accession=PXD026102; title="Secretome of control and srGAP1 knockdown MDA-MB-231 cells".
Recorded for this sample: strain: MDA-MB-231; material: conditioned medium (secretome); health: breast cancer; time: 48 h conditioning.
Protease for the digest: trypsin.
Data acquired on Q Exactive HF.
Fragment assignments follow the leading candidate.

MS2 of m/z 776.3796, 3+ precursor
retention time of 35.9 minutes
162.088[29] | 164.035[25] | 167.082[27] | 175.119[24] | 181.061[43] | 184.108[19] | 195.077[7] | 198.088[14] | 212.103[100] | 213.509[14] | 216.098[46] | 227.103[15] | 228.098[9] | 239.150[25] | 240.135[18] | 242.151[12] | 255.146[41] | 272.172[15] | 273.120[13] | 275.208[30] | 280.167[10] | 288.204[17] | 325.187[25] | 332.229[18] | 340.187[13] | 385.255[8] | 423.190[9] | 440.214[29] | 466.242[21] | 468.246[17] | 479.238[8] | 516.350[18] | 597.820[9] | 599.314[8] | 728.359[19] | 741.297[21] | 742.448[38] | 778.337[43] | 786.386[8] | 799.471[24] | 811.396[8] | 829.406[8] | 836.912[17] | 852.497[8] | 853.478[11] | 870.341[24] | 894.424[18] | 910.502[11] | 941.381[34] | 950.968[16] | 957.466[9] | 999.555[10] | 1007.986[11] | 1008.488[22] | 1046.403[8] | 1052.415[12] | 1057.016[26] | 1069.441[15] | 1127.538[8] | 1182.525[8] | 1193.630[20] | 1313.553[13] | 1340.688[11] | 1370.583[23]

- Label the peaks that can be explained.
  275.208 [y2], 516.350 [y4], 742.448 [y6], 999.555 [y8], 1193.630 [y9], 1340.688 [y10], 786.386 [y12²⁺], 836.912 [y13²⁺], 894.424 [y14²⁺], 950.968 [y15²⁺], 1007.986 [y16²⁺], 216.098 [b2], 385.255 [y3-H2O], 852.497 [y7-H2O], 853.478 [y7-NH3], 198.088 [b2-H2O], 325.187 [int(PNL)], 340.187 [int(PEL)], 440.214 [int(PNLD)], 468.246 [int(QPEL)], 1008.488 [y16²⁺ 13C]

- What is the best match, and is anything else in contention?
  SQPNLDTC[+57.0215]AFH[+57.0215]EQPELQKK, 90%

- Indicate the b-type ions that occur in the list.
  b2.